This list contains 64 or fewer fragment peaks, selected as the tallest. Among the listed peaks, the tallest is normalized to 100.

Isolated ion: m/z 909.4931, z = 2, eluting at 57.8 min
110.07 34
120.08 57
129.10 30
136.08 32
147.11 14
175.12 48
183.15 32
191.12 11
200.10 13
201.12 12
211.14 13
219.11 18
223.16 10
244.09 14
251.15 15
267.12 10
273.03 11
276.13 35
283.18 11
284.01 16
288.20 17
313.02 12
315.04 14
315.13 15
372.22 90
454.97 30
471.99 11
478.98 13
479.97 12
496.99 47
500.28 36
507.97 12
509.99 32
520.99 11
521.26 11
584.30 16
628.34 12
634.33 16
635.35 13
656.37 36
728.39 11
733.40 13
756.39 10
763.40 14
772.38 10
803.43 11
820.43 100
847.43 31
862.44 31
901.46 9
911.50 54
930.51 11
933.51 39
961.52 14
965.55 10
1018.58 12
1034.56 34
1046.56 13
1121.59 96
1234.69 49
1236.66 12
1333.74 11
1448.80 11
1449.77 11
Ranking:
  GLAQDVISTIGQAFELR | 0.99
PTMs: none
Monoisotopic mass: 1816.9683 Da
Matched intensity: 35%
Neutral mass: 1816.972 Da
Order taken from the database: G1-Q4, A13-E15
Fragment assignments:
F immonium: 120.08
y1: 175.12
y2: 288.20
AQD internal: 315.13
b6: 584.30
y5: 635.35
y6: 763.40
y7: 820.43
y8: 933.51
y9: 1034.56
y10: 1121.59
y11: 1234.69
b13-H2O: 1236.66
y12: 1333.74
y13: 1448.80

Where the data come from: The analysed material came from Homo sapiens. The peptide ions were fragmented by HCD.